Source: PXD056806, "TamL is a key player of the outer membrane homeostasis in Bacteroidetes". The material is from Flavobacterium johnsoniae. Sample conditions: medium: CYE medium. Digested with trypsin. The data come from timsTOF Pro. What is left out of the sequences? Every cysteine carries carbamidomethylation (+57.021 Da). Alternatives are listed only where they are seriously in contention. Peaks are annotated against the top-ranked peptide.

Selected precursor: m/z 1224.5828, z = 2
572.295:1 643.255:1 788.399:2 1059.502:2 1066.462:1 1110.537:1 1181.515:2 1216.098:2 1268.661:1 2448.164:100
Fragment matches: 1059.50 -> y17++ | 572.30 -> b5+ | 1066.46 -> b9+ | 1181.52 -> b10+ +D | 2448.16 -> p+
Leading candidate: TQTQLTDDYDVNLYNYEKPK
Reliability: possible
Measured neutral mass: 2447.151 Da